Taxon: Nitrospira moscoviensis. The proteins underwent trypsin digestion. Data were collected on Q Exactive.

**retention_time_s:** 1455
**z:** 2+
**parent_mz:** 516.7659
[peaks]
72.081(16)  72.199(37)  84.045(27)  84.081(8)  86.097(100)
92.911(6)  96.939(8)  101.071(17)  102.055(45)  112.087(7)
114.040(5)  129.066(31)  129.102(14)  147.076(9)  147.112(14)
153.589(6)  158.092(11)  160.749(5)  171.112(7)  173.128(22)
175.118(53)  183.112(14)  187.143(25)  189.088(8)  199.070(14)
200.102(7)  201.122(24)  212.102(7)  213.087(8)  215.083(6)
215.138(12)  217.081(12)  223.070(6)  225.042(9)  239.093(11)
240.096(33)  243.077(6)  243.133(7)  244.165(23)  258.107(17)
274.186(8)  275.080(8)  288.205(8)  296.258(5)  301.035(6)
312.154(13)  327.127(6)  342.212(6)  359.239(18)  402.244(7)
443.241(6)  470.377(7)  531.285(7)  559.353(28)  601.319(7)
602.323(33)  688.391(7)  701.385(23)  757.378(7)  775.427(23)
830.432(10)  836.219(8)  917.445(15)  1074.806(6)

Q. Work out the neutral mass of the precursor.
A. M = (m/z − 1.00728) × 2 = 1031.517 Da.

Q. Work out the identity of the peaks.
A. 175.118: y1 | 288.205: y2 | 359.239: y3 | 559.353: y5 | 688.391: y6 | 775.427: y7 | 258.107: b2 | 158.092: y1-NH3 | 342.212: y3-NH3 | 443.241: y8-H2O 2+ | 240.096: b2-H2O | 327.127: b3-H2O | 102.055: a1 | 84.045: imm E-H2O | 86.097: imm L/I | 101.071: imm Q | 112.087: imm R-NH3

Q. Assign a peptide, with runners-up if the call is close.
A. EQSESIALR
Probability correct: 99%
Likely interfering peptide: LSEVAEQVR, 2+, precursor 515.78. Ions: 201.122: b2 | 274.186: y2 | 402.244: y3 | 531.285: y4 | 602.323: y5 | 830.432: y7